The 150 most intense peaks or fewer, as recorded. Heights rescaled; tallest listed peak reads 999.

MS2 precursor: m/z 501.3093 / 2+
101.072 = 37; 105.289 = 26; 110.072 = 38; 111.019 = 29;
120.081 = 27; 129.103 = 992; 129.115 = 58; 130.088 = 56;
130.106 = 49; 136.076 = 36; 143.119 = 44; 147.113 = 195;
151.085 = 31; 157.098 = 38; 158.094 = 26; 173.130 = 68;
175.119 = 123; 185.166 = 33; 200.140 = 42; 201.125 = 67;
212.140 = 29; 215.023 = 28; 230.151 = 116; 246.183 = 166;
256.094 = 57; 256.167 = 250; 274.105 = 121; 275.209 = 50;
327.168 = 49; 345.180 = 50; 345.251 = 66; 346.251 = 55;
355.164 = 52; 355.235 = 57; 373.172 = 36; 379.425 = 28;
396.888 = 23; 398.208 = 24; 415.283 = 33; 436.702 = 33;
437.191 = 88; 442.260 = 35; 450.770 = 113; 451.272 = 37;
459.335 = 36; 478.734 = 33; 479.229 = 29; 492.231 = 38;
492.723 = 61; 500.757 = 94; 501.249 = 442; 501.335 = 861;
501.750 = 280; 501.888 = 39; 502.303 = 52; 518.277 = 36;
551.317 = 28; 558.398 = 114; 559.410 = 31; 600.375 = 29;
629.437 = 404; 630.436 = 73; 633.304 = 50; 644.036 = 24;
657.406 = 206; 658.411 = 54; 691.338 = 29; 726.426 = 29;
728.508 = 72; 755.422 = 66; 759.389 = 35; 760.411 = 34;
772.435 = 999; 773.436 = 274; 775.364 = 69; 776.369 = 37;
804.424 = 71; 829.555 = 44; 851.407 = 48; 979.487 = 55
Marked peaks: y1 (147.113); y2 (275.209); y4 (459.335); y5 (558.398); y6 (629.437); y7 (728.508); y8 (829.555); y8++ (415.283); b3 (274.105); b4 (373.172); y1-H2O (129.103); y1-NH3 (130.088); b3-H2O (256.094); b4-H2O (355.164); a4 (345.180); int AVIA (355.235); y1-H2O 13C (130.106); y6 13C (630.436)
Rank 1: GDTVAVIAKK
Confidence: secure
Modified residues: none
Chemical formula: C44H80N12O14
Mass error: +12.3 ppm
Share of listed intensity explained: 29%
Backbone bonds with an ion: 7 of 9
Order not fixed by the main ion series: G1-D2, I7-A8

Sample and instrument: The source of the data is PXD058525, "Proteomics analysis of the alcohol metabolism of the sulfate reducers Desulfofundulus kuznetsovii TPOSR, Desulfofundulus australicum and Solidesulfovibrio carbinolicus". Sample conditions: material: cells; genotype: wild type; treatment: electron donor: methanol; dose: 20 mM; medium: sulfate basal medium with cobalt and vitamin B12; time: mid-exponential phase. The peptides come from proteins digested with trypsin. Instrument: Orbitrap Exploris 480 (fragmentation by HCD).